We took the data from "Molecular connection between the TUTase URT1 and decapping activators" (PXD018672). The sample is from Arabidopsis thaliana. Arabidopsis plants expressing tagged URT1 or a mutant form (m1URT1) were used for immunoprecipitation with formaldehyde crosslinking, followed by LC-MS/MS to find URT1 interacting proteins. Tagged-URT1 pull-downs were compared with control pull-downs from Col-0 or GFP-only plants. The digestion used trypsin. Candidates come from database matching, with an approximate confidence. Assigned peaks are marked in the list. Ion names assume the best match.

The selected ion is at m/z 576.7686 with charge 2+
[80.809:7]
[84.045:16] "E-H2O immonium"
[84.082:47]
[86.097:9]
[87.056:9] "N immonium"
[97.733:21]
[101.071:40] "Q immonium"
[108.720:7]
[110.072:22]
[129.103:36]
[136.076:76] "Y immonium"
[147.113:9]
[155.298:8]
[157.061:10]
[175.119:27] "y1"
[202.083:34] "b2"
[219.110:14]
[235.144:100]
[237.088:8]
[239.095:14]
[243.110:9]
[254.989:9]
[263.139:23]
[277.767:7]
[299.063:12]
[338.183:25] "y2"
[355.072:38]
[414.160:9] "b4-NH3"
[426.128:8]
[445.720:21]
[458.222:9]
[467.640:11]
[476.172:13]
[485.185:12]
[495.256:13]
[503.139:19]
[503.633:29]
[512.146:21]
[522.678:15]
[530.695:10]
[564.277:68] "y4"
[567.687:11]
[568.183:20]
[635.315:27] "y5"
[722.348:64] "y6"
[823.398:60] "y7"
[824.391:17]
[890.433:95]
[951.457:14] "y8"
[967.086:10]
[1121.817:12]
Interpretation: SNQTSAPEYR (99%)
Mods: none
Precursor error: +1.7 ppm
Intensity explained: 38%
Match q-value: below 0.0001
Precursor neutral mass: 1151.523 Da
Order not fixed by the main ion series: S1-N2, P7-E8